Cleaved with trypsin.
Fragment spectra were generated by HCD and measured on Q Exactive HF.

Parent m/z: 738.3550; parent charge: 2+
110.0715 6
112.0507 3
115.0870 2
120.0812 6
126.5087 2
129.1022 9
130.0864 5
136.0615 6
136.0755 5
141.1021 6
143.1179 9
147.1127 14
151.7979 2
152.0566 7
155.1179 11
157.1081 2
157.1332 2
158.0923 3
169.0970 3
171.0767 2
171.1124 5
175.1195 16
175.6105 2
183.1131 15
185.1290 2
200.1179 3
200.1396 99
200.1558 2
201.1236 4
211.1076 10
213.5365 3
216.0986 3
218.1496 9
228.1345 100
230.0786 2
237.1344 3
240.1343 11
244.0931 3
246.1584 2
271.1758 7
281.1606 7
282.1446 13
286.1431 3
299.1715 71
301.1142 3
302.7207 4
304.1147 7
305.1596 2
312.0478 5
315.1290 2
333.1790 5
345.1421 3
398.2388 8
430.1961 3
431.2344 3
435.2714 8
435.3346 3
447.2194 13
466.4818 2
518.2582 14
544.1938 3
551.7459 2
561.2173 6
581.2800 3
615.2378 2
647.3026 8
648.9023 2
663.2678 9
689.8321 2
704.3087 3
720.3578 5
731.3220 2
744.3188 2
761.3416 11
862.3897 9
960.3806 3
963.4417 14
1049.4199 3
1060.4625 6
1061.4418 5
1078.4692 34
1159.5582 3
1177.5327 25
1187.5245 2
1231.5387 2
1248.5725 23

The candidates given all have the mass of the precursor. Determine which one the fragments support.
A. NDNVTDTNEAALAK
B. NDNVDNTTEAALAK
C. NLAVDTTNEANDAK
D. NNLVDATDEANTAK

Final answer: C, NLAVDTTNEANDAK. Looking at matched b and y ions, we get 3 for A, 3 for B, 15 for C and 2 for D.

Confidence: very high, 99%
Peak identities: 147.11 y1, 218.15 y2, 333.18 y3, 447.22 y4, 518.26 y5, 647.30 y6, 761.34 y7, 862.39 y8, 963.44 y9, 1078.47 y10, 1177.53 y11, 1248.57 y12, 228.13 b2, 299.17 b3, 398.24 b4, 129.10 y1-H2O, 130.09 y1-NH3, 201.12 y2-NH3, 430.20 y4-NH3, 744.32 y7-NH3, 1060.46 y10-H2O, 1061.44 y10-NH3, 1231.54 y12-NH3, 211.11 b2-NH3, 281.16 b3-H2O, 282.14 b3-NH3, 200.14 a2, 271.18 a3, 143.12 internal-AV-CO, 157.13 internal-LA-CO, 171.11 internal-AV, 185.13 internal-LA, 216.10 internal-TN, 230.08 internal-ND, 244.09 internal-NE, 301.11 internal-AND, 315.13 internal-NEA, 345.14 internal-TNE